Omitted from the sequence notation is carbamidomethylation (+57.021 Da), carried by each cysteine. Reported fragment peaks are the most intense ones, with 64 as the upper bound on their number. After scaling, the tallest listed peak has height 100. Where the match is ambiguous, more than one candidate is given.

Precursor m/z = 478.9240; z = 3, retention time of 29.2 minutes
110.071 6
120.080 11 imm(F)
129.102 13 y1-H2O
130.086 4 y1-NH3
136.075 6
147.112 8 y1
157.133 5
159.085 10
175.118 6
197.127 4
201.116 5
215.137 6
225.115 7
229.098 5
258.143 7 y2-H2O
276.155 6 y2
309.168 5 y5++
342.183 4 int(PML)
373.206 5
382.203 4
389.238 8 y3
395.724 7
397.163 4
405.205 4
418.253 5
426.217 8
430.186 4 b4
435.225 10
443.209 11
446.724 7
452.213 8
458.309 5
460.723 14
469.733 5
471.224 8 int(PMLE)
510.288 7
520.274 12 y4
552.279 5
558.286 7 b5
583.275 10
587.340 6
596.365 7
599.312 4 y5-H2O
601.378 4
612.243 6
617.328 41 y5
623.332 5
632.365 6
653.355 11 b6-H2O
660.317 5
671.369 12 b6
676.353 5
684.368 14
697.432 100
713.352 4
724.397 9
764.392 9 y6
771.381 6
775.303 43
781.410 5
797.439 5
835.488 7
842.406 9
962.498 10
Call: DAKDKLFPMLEK - 99%
Molecular formula: C65H107N15O19S; Mass error: -6.0 ppm; Intensity explained: 28%; Backbone bonds with an ion: 8 of 11; From protein: Elongation factor Tu, chloroplastic (PPAR00522_LOCUS3207, A0A6U0UDS7); Residues: 289-300; Neutral mass: 1433.750 Da

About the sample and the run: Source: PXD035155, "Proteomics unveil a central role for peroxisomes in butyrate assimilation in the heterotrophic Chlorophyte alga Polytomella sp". The sample derives from Polytomella sp. SAG 198.80. Sample conditions: strain: SAG 198.80; material: cells; medium: HAP medium with acetate (1 gC/L); time: exponential growth phase. Cleaved with trypsin. Acquired on Q Exactive HF.